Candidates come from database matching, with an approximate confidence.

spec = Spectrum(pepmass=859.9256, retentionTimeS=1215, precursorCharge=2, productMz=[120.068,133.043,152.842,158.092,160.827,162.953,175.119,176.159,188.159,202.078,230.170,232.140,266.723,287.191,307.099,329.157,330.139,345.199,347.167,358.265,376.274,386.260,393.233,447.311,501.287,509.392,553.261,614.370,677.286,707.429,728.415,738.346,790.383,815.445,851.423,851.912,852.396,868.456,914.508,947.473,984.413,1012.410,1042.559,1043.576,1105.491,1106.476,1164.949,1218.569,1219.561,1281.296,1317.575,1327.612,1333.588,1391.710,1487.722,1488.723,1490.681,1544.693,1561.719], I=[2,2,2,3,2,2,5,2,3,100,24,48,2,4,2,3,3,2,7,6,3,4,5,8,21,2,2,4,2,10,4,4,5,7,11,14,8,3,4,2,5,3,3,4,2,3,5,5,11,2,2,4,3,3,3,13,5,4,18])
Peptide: (+229.16)-GVDINSVQGSGEN(+0.98)GR
Probability correct: 99%
Also possible: none found
Chemical formula: C66[13C]4H116N21[15N]O28; Monoisotopic mass: 1717.8434 Da; Bond coverage: 11 of 14; Protein: Dihydrolipoamide acetyltransferase component of pyruvate dehydrogenase complex (EU348_21620, A0A411DTF4); Observed mass: 1717.837 Da; Order not fixed by the main ion series: G9-E12
Annotation: 175.119: y1 | 232.140: y2 | 347.167: y3 | 677.286: y7 | 1105.491: y11 | 1218.569: y12 | 1333.588: y13 | 287.191: b1 | 386.260: b2 | 501.287: b3 | 614.370: b4 | 728.415: b5 | 815.445: b6 | 914.508: b7 | 1487.722: b13 | 158.092: y1-NH3 | 329.157: y3-H2O | 330.139: y3-NH3 | 358.265: a2 | 851.423: precursor-NH3++ | 230.170: tag ion

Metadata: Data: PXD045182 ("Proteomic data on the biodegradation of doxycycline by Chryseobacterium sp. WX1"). Organism(s): Chryseobacterium sp. P567. Sample conditions: strain: WX1; material: cells; time: 24 h; medium: doxycycline degradation medium. Proteolytic enzyme: trypsin. Instrument: Orbitrap Exploris 480 (fragmentation by HCD).